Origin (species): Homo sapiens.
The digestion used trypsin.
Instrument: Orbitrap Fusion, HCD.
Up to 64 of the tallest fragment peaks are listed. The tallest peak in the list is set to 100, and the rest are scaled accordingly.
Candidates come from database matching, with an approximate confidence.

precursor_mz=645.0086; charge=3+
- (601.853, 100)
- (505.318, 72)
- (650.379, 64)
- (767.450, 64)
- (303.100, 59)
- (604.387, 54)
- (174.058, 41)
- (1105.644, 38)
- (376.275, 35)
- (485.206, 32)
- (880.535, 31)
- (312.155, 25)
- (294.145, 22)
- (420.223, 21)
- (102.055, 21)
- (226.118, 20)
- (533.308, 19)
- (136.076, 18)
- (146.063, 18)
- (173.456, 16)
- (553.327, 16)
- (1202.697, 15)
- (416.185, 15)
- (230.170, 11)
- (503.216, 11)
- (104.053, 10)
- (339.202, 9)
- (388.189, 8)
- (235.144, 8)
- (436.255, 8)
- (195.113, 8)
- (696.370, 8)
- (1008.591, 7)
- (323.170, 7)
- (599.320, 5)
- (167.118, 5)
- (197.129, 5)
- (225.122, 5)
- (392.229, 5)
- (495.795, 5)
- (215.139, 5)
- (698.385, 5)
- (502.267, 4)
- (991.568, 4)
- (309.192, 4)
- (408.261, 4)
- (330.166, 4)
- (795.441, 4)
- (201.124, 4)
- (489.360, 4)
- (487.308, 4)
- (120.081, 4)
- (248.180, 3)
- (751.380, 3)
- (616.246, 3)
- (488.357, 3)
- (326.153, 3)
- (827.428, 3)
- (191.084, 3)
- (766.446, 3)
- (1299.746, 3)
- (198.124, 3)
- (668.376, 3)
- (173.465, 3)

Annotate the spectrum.
376.275 y1 | 505.318 y2 | 604.387 y3 | 767.450 y4 | 880.535 y5 | 1008.591 y6 | 1105.644 y7 | 553.327 y7²⁺ | 1202.697 y8 | 601.853 y8²⁺ | 1299.746 y9 | 650.379 y9²⁺ | 174.058 b1 | 303.100 b2 | 416.185 b3 | 503.216 b4 | 487.308 y2-H2O | 991.568 y6-NH3 | 495.795 y6-H2O²⁺ | 485.206 b4-H2O | 616.246 b5-H2O | 146.063 a1 | 388.189 a3 | 167.118 internal-PP-CO | 195.113 internal-PP | 198.124 internal-PQ-CO | 201.124 internal-IS | 226.118 internal-PQ | 312.155 internal-EIS-H2O | 323.170 internal-PPQ | 326.153 internal-MPP | 330.166 internal-EIS | 339.202 internal-PQI | 420.223 internal-PPPQ | 436.255 internal-PPQI | 502.267 internal-PQIY | 533.308 internal-PPPQI | 599.320 internal-PPQIY | 696.370 internal-PPPQIY | 698.385 internal-PPQIYV | 102.055 imm E | 104.053 imm M | 136.076 imm Y | 230.170 intact tag

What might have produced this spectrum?
[Acetyl]-MEISMPPPQIYVEK[TMT6plex] [99%]